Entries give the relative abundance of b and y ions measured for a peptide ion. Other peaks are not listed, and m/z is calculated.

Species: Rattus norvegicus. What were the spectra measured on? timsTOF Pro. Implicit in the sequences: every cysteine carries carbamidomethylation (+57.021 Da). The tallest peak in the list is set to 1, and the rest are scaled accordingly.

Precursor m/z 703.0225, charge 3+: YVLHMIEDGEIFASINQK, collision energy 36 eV
263.139 / 0.39 [b2]
389.214 / 0.34 [y3]
460.764 / 0.58 [y8^2+]
502.298 / 0.34 [y4]
513.282 / 0.33 [b4]
529.752 / 0.79 [b9^2+]
589.330 / 0.49 [y5]
644.323 / 0.14 [b5]
650.816 / 0.91 [b11^2+]
660.367 / 1.00 [y6]
757.407 / 0.34 [b6]
807.436 / 0.58 [y7]
886.449 / 0.18 [b7]
920.520 / 0.44 [y8]
1001.476 / 0.43 [b8]
1049.563 / 0.29 [y9]
1058.498 / 0.29 [b9]
1187.540 / 0.31 [b10]
1300.624 / 0.27 [b11]

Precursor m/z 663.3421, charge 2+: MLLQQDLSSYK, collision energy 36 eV
245.132 / 0.22 [b2]
310.176 / 0.24 [y2]
358.216 / 0.10 [b3]
397.208 / 0.10 [y3]
484.240 / 0.40 [y4]
486.274 / 0.04 [b4]
597.324 / 0.24 [y5]
614.333 / 0.11 [b5]
712.351 / 0.56 [y6]
729.360 / 0.02 [b6]
840.410 / 1.00 [y7]
842.444 / 0.19 [b7]
929.476 / 0.05 [b8]
968.468 / 0.73 [y8]
1016.508 / 0.05 [b9]
1081.552 / 0.70 [y9]
1194.636 / 0.13 [y10]

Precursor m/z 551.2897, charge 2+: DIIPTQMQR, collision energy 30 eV
342.202 / 0.70 [b3]
562.277 / 0.46 [y4]
663.324 / 0.58 [y5]
760.377 / 1.00 [y6]
873.461 / 0.38 [y7]

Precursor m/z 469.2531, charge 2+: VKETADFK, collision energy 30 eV
228.171 / 0.11 [b2]
294.181 / 0.28 [y2]
357.213 / 0.06 [b3]
409.208 / 0.15 [y3]
458.261 / 0.06 [b4]
480.245 / 0.14 [y4]
529.298 / 0.11 [b5]
581.293 / 0.30 [y5]
644.325 / 0.13 [b6]
710.336 / 1.00 [y6]
791.393 / 0.04 [b7]
838.430 / 0.33 [y7]

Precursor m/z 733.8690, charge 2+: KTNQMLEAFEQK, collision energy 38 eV
404.214 / 0.64 [y3]
472.251 / 0.10 [b4]
603.292 / 0.59 [b5]
622.320 / 0.60 [y5]
716.376 / 0.53 [b6]
751.362 / 1.00 [y6]
845.419 / 0.69 [b7]
864.446 / 0.43 [y7]
916.456 / 0.52 [b8]
1063.524 / 0.60 [b9]
1123.545 / 0.40 [y9]
1192.567 / 0.64 [b10]
1237.588 / 0.56 [y10]
1338.636 / 0.81 [y11]

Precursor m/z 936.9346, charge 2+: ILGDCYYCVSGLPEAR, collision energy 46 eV
399.224 / 0.80 [b4]
472.251 / 1.00 [y4]
559.254 / 0.49 [b5]
585.336 / 0.13 [y5]
642.357 / 0.82 [y6]
722.318 / 0.65 [b6]
729.389 / 0.98 [y7]
828.457 / 0.30 [y8]
885.381 / 0.78 [b7]
988.488 / 0.17 [y9]
1045.412 / 0.70 [b8]
1144.480 / 0.11 [b9]
1151.551 / 0.66 [y10]
1288.534 / 0.50 [b11]
1314.615 / 0.73 [y11]
1646.694 / 0.26 [y14]

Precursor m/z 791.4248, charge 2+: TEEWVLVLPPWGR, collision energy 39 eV
546.219 / 0.61 [b4]
612.325 / 1.00 [y5]
725.409 / 0.45 [y6]
758.372 / 0.80 [b6]
824.478 / 0.52 [y7]
857.440 / 0.35 [b7]
937.562 / 0.57 [y8]
970.524 / 0.21 [b8]

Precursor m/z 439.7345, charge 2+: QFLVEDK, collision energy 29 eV
262.140 / 0.82 [y2]
389.218 / 0.57 [b3]
391.182 / 0.68 [y3]
490.251 / 0.59 [y4]
603.335 / 0.63 [y5]
732.356 / 0.30 [b6]
750.403 / 1.00 [y6]

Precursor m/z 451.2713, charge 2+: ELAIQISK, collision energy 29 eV
234.145 / 0.78 [y2]
243.134 / 1.00 [b2]
347.229 / 0.55 [y3]
475.287 / 0.66 [y4]
588.372 / 0.82 [y5]
659.409 / 0.47 [y6]
772.493 / 0.50 [y7]